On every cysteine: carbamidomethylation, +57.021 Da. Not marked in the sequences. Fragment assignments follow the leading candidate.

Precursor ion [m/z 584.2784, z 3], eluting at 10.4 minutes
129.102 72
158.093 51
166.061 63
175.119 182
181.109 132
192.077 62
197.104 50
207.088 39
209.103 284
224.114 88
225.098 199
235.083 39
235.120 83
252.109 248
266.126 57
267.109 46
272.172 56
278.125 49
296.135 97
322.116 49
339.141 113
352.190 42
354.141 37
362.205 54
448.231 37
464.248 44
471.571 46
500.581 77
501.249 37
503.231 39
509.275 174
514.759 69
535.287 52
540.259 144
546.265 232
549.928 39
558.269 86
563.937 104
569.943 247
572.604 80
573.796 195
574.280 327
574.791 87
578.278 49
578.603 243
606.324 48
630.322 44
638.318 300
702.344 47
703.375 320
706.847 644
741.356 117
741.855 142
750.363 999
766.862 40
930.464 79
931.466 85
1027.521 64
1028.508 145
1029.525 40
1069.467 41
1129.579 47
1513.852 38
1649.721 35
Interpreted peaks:
| m/z | ion |
|---|---|
| 175.119 | y1 |
| 464.248 | y4 |
| 535.287 | y5 |
| 606.324 | y6 |
| 703.375 | y7 |
| 352.190 | y7^2 |
| 509.275 | y10^2 |
| 573.796 | y11^2 |
| 638.318 | y12^2 |
| 706.847 | y13^2 |
| 471.571 | y13^3 |
| 750.363 | y14^2 |
| 500.581 | y14^3 |
| 546.265 | y15^3 |
| 252.109 | b2 |
| 339.141 | b3 |
| 158.093 | y1-17 |
| 741.356 | y14-18^2 |
| 741.855 | y14-17^2 |
| 224.114 | a2 |
| 578.278 | precursor-18^3 |
| 578.603 | precursor-17^3 |
| 197.104 | int. HS-28 |
| 207.088 | int. HS-18 |
| 225.098 | int. HS |
| 267.109 | int. HE |
| 354.141 | int. SHE |
Candidate sequences: {"[Carbamyl]-AHSHEEASRPAATSTR": 0.99}
Modified residues: carbamylation on the N-terminus
Error: -0.5 ppm
Bonds covered: 11 of 15
Organism: Homo sapiens
Measured neutral mass: 1749.813 Da
Order not fixed by the main ion series: A7-R9, T13-T15

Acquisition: The origin of the sample is Homo sapiens. Experimental condition: clinical group: histologically normal; time: adult; material: monocytes; extract: basic reversed-phase peptide fractionation; method: basic reversed-phase fractionation, LTQ Orbitrap Elite; fraction: 06. Digestion of the proteins employed trypsin. Acquired with HCD fragmentation.